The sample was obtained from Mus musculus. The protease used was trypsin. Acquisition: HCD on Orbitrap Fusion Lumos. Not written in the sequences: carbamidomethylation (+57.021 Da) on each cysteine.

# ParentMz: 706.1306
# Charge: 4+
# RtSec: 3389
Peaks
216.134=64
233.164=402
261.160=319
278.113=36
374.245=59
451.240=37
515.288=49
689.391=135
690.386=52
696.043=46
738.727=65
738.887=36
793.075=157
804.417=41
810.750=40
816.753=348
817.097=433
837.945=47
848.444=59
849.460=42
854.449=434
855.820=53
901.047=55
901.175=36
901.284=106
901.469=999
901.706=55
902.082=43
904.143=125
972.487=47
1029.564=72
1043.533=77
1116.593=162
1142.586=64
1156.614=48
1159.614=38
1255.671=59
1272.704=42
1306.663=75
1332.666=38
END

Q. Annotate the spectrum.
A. 689.39 y6; 804.42 y7 +D; 901.47 y8 +P; 451.24 y8^2+; 1029.56 y9 +K; 515.29 y9^2+; 1116.59 y10 +S; 1306.66 y11 +W(+3.99); 738.89 y13^2+ +AV; 837.95 y15^2+ +PT; 696.04 y19^3+; 738.73 y20^3+ +Q; 793.08 y21^3+ +Y; 816.75 y22^3+ +A; 854.45 y23^3+ +I; 261.16 b2 +LF; 374.25 b3 +I; 233.16 a2; 216.13 int(SK); 278.11 int(W(+3.99)S)

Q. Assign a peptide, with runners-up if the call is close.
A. LFIAYQGRPTPTAVW(+3.99)SKPDSNLSIR (probable)

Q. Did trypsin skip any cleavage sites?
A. The peptide contains none.